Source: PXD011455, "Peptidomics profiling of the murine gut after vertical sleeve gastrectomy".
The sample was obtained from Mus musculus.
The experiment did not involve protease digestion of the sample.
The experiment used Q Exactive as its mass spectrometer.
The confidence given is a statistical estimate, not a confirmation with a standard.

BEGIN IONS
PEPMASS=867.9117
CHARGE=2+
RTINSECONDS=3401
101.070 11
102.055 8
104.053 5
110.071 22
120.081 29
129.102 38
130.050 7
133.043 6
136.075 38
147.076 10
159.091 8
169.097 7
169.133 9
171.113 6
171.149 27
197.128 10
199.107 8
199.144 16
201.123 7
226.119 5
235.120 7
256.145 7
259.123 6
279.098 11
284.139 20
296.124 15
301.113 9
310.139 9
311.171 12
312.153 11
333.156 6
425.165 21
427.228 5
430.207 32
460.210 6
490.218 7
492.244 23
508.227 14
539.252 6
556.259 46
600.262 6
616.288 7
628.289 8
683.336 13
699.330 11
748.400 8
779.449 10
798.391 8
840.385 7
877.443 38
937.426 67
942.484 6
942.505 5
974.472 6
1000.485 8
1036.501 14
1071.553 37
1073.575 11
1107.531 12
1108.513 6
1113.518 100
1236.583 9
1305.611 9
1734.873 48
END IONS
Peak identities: immonium Q = 101.07 | immonium E = 102.06 | immonium H = 110.07 | y1-NH3 = 130.05 | y1 = 147.08 | immonium W = 159.09 | a2 = 171.15 | b2 = 199.14 | int NGE = 301.11 | y2 = 333.16 | y3 = 430.21 | y7-H2O^2 = 460.21 | int PHSW = 508.23 | y4 = 616.29 | b6 = 628.29 | b7 = 699.33 | b8 = 798.39 | y6 = 840.39 | b9-H2O = 877.44 | y7 = 937.43 | y8 = 1036.50 | y9 = 1107.53 | y10 = 1236.58 | b12 = 1305.61
Match: VVNGEEAVPHSWPWQ
ID confidence: very strong
Modified residues: none | Molecular formula: C80H111N21O23 | Monoisotopic mass: 1733.8162 Da | Intensity explained: 37% | Cleavages seen: 10 of 14 | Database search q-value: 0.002